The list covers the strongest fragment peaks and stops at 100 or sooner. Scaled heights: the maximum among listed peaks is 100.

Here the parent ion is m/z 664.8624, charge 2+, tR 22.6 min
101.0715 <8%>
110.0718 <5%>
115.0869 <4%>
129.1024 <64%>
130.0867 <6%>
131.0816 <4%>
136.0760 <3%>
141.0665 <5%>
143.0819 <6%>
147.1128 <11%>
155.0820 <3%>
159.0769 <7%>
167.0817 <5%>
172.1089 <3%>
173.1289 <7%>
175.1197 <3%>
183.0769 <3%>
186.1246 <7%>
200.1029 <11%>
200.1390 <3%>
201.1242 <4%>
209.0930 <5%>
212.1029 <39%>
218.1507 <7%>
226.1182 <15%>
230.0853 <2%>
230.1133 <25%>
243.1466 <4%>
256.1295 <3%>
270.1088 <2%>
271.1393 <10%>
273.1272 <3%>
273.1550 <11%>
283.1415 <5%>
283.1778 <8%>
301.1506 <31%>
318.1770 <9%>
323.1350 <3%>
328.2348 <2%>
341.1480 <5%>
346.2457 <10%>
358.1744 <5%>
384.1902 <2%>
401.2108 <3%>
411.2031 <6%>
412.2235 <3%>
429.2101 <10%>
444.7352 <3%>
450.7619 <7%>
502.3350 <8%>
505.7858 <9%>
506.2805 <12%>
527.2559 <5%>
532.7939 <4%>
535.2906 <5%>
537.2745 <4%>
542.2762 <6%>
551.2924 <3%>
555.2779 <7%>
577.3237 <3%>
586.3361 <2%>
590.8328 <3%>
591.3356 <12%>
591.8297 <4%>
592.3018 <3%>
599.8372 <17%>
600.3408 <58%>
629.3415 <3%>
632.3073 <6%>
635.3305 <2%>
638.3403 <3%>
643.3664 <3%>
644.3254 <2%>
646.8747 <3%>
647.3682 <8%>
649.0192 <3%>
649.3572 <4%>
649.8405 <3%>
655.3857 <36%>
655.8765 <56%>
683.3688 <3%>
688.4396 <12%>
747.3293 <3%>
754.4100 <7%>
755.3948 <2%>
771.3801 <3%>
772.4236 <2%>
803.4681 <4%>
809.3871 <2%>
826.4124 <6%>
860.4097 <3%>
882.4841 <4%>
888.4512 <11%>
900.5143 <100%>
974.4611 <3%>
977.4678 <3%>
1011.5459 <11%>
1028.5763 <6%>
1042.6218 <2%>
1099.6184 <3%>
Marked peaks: {"101.0715": "imm Q", "129.1024": "y1-H2O", "130.0867": "y1-NH3", "131.0816": "a2", "141.0665": "b2-H2O", "147.1128": "y1", "159.0769": "b2", "200.1390": "y2-H2O", "201.1242": "y2-NH3", "212.1029": "b3-H2O", "218.1507": "y2", "230.1133": "b3", "271.1393": "int AAQ", "273.1550": "a4", "283.1415": "b4-H2O", "301.1506": "b4", "328.2348": "y3-H2O", "341.1480": "int QPD", "346.2457": "y3", "358.1744": "int SAAQ", "411.2031": "b5-H2O", "429.2101": "b5", "450.7619": "y9++", "502.3350": "y5", "505.7858": "y10-H2O++", "506.2805": "y10-NH3++", "555.2779": "int PDSVGV", "577.3237": "y12-NH3++", "629.3415": "y13++", "688.4396": "y7", "803.4681": "y8", "809.3871": "b9-H2O", "900.5143": "y9", "1011.5459": "y10-NH3", "1028.5763": "y10", "1099.6184": "y11"}
Rank 1: ASAAQPDSVGVKAK (confidence 99%)
Elemental formula: C56H97N17O20 | Monoisotopic mass: 1327.7096 Da | Precursor error: +0.5 ppm | Source protein: E3 ubiquitin/ISG15 ligase TRIM25 (Trim25, Q61510) | Taxon: Mus musculus
Apparently also in the isolation window: RASSEDTLNKPGSASSGVAR/3 at m/z 664.00, with y1 175.1197, b7 747.3293, b8 860.4097, y10 888.4512, b9 974.4611

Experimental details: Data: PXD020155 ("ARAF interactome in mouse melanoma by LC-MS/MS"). The sample was obtained from Mus musculus. Experimental condition: strain: NRAS-mutated mouse melanoma cells; material: cultured melanoma cells; medium: HAM F-12 with 10% fetal bovine serum; extract: anti-ARAF immunoprecipitation, on-bead tryptic digest. enzyme=trypsin. Setup: Q Exactive HF-X, HCD.